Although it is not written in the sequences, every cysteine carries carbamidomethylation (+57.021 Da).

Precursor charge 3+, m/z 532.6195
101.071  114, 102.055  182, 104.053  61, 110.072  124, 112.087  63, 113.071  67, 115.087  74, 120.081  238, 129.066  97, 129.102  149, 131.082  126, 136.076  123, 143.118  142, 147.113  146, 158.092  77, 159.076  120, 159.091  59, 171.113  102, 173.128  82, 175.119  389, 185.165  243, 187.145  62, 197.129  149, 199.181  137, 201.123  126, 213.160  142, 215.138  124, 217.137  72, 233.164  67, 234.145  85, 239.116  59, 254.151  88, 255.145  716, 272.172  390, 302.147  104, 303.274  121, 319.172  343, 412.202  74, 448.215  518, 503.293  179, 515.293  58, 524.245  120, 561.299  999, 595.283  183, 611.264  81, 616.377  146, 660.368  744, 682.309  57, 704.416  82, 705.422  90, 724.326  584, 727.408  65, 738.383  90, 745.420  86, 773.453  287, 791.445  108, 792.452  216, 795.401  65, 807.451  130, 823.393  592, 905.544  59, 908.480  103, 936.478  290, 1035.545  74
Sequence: THDGLAEVLVLESGR (0.99)
PTMs: none
Precursor mass error: +3.2 ppm
Explained intensity: 57%
Protein match: APC membrane recruitment protein 2 (AMER2, Q8N7J2)
Location: 105-119
Precursor neutral mass: 1594.837 Da
Order not shown by the fragments: T1-H2, D3-L5, S13-G14
Ion assignments:
102.055 imm E
110.072 imm H
112.087 imm R-NH3
143.118 internal-GL-CO
158.092 y1-NH3
171.113 internal-GL
175.119 y1
185.165 internal-VL-CO
213.160 internal-VL
239.116 b2
302.147 y3-NH3
319.172 y3
412.202 b8^2
448.215 y4
524.245 b5
561.299 y5
595.283 b6
660.368 y6
724.326 b7
773.453 y7
795.401 a8
823.393 b8
908.480 a9
936.478 b9
1035.545 b10

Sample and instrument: Sample origin: Homo sapiens. Conditions of this sample: material: brain tissue; clinical group: control. The proteins had been digested by trypsin. The instrument was Q Exactive HF, and the fragmentation method was HCD.